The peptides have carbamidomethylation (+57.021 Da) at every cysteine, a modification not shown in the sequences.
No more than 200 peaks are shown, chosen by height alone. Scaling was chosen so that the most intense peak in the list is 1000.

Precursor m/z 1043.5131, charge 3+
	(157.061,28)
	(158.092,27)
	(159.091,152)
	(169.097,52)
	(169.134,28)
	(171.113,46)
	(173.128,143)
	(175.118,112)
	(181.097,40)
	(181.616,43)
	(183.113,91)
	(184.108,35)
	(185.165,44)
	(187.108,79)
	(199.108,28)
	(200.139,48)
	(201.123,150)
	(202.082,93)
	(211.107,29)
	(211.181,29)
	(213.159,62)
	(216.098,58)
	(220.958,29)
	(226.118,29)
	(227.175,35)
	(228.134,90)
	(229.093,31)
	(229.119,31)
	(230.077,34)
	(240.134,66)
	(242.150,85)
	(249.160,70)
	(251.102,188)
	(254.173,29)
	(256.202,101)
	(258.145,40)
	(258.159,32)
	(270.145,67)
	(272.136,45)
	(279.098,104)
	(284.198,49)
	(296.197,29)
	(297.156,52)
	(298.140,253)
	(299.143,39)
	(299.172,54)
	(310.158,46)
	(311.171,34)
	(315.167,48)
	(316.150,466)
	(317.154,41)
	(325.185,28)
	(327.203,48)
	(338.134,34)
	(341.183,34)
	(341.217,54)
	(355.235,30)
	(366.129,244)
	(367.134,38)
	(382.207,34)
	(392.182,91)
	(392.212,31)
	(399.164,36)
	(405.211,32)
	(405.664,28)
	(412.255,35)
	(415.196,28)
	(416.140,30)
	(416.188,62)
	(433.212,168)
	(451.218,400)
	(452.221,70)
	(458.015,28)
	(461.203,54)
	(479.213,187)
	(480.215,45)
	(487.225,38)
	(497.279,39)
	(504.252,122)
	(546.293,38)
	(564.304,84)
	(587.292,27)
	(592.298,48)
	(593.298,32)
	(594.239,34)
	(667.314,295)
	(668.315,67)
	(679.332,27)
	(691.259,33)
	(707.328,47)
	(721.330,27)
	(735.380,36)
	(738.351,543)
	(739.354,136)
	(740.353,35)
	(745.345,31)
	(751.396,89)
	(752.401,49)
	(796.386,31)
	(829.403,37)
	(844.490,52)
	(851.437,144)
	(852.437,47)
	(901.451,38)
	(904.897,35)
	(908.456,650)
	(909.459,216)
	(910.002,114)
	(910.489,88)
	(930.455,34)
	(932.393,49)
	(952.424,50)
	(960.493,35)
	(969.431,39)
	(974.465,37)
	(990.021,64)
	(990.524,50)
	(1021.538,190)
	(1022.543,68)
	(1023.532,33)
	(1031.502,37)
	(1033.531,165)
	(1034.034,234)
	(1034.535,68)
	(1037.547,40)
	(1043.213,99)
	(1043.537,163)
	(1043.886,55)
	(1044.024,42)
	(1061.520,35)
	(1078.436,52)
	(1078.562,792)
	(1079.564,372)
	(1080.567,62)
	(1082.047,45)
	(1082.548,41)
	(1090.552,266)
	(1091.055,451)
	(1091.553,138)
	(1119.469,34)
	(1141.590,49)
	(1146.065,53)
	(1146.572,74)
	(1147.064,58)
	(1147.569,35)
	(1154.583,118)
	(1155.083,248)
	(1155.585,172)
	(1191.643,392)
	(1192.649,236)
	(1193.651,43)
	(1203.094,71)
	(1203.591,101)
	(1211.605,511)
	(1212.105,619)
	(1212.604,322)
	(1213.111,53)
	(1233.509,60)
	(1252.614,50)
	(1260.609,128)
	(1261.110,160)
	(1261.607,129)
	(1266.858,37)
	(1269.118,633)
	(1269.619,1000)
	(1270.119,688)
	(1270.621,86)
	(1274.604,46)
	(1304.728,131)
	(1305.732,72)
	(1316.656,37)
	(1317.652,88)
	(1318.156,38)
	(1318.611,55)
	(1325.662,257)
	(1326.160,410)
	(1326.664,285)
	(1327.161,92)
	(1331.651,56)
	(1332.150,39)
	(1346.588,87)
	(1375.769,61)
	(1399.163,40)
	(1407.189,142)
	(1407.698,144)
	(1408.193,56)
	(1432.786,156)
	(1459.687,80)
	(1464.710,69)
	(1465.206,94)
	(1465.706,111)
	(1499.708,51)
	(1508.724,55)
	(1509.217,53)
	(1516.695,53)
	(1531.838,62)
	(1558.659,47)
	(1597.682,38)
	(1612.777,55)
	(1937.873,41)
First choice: LSDYIDNQNSCMRVGAILGLGIAYAGSNR
Certainty: 99%
Chemical formula: C132H214N40O44S2
Calculated monoisotopic mass: 3127.5179 Da
Precursor error: -0.1 ppm
Intensity explained: 80%
Bonds covered: 25 of 28
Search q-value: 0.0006
Taxon: Drosophila melanogaster
Peptide ends: one end was not made by the enzyme
Order not shown by the fragments: L1-S2, G26-N28
Fragment annotation: 175.118 is y1; 433.212 is y4; 504.252 is y5; 667.314 is y6; 738.351 is y7; 851.437 is y8; 908.456 is y9; 1021.538 is y10; 1078.562 is y11; 1191.643 is y12; 1304.728 is y13; 1375.769 is y14; 1432.786 is y15; 844.490 is y17++; 910.002 is y18++; 990.021 is y19++; 1033.531 is y20++; 1090.552 is y21++; 1154.583 is y22++; 1211.605 is y23++; 1269.118 is y24++; 1325.662 is y25++; 1407.189 is y26++; 1464.710 is y27++; 201.123 is b2; 316.150 is b3; 479.213 is b4; 592.298 is b5; 707.328 is b6; 1597.682 is b13; 1937.873 is b17; 158.092 is y1-NH3; 272.136 is y2-NH3; 416.188 is y4-NH3; 487.225 is y5-NH3; 721.330 is y7-NH3; 1082.047 is y21-NH3++; 1146.065 is y22-NH3++; 1203.094 is y23-NH3++; 1260.609 is y24-NH3++; 1316.656 is y25-H2O++; 1499.708 is y28-NH3++; 183.113 is b2-H2O; 298.140 is b3-H2O; 461.203 is b4-H2O; 932.393 is b8-NH3; 173.128 is a2; 451.218 is a4; 564.304 is a5; 679.332 is a6; 171.113 is internal LG; 202.082 is internal NS; 216.098 is internal AGS; 227.175 is internal IL; 228.134 is internal VGA; 229.119 is internal ID; 230.077 is internal DN; 242.150 is internal GAI; 251.102 is internal DY-CO; 279.098 is internal DY; 284.198 is internal ILG; 341.217 is internal VGAI; 355.235 is internal GAIL; 366.129 is internal SDY; 392.182 is internal DYI; 405.211 is internal GIAY; 299.143 is b3-H2O iso1; 317.154 is b3 iso1; 367.134 is internal SDY iso1; 452.221 is a4 iso1; 480.215 is b4 iso1; 593.298 is b5 iso1; 668.315 is y6 iso1; 739.354 is y7 iso1; 740.353 is y7 iso2; 852.437 is y8 iso1; 909.459 is y9 iso1; 990.524 is y19++ iso1; 1022.543 is y10 iso1; 1034.034 is y20++ iso1; 1034.535 is y20++ iso2; 1079.564 is y11 iso1; 1080.567 is y11 iso2; 1082.548 is y21-NH3++ iso1; 1091.055 is y21++ iso1; 1091.553 is y21++ iso2; 1146.572 is y22-NH3++ iso1; 1147.064 is y22-NH3++ iso2; 1147.569 is y22-NH3++ iso3; 1155.083 is y22++ iso1; 1155.585 is y22++ iso2; 1192.649 is y12 iso1; 1193.651 is y12 iso2; 1203.591 is y23-NH3++ iso1; 1212.105 is y23++ iso1; 1212.604 is y23++ iso2; 1213.111 is y23++ iso3; 1261.110 is y24-NH3++ iso1; 1261.607 is y24-NH3++ iso2; 1269.619 is y24++ iso1; 1270.119 is y24++ iso2; 1270.621 is y24++ iso3; 1305.732 is y13 iso1; 1326.160 is y25++ iso1; 1326.664 is y25++ iso2; 1327.161 is y25++ iso3; 1407.698 is y26++ iso1; 1408.193 is y26++ iso2; 1465.206 is y27++ iso1; 1465.706 is y27++ iso2

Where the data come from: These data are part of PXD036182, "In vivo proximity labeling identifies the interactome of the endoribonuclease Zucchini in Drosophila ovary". Taxon: Drosophila melanogaster. Conditions of this sample: material: ovary; genotype: transgenic Zucchini-TurboID; treatment: bait: Zucchini-TurboID; extract: streptavidin-enriched biotinylated peptides. Digestion: trypsin. Peptides were fragmented with HCD and the spectra were recorded on Orbitrap Eclipse.